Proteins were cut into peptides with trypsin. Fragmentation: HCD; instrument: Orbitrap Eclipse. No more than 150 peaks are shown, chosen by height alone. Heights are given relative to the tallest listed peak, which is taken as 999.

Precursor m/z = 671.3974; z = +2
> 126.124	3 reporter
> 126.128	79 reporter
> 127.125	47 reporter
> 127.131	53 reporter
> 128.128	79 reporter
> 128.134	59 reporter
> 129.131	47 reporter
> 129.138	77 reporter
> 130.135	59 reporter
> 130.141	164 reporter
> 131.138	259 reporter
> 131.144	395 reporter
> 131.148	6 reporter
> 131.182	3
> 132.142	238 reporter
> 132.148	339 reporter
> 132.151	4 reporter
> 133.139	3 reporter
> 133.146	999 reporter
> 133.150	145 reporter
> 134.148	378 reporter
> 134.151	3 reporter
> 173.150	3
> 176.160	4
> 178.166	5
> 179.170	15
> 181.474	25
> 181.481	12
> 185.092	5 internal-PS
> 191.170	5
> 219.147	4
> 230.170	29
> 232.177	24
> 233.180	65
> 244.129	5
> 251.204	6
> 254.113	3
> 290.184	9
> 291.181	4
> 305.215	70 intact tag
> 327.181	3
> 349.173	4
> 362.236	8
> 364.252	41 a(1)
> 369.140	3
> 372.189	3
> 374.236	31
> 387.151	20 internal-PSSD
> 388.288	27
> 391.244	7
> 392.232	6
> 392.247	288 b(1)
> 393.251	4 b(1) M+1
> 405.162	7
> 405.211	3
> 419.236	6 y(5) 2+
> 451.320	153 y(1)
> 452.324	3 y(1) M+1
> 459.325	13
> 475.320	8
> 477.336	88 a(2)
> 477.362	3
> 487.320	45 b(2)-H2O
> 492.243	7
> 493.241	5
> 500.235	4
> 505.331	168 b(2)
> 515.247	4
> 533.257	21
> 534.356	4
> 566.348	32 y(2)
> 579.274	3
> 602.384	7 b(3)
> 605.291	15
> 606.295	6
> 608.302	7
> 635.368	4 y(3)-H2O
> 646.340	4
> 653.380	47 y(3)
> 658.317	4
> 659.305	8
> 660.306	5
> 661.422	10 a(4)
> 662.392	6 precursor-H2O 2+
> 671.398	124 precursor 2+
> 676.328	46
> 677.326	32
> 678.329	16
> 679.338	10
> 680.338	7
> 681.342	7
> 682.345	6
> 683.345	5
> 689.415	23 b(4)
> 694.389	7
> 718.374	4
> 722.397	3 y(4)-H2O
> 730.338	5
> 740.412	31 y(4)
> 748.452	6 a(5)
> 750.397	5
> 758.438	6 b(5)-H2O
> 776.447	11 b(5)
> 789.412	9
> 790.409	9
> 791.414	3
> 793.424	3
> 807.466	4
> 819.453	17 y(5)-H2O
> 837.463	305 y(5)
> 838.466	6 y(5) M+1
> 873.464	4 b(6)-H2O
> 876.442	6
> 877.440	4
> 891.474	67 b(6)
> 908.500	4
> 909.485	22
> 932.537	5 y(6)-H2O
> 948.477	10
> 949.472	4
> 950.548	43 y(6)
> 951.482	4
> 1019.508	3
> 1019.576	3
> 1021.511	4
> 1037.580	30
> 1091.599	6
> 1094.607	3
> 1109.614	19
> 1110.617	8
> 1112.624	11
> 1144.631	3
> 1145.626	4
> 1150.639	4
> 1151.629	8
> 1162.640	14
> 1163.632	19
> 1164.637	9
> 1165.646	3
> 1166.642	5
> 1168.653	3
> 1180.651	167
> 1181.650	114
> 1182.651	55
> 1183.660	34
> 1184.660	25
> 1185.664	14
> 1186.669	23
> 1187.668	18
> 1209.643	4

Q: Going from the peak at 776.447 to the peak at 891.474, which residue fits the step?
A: The spacing of 115.027 matches aspartate (D), whose residue mass is 115.027.

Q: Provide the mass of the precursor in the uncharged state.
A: It comes to 1340.780 Da, via (m/z − 1.00728) × 2.

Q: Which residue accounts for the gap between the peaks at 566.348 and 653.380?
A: That is a gap of 87.032, so it matches serine (S) (residue mass 87.032).

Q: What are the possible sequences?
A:
#1 [+304.2071]-SLPSSDK[+304.2071] | 0.99

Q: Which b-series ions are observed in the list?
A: b1, b2, b3, b4, b5 and b6.

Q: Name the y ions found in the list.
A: y1, y2, y3, y4, y5 and y6.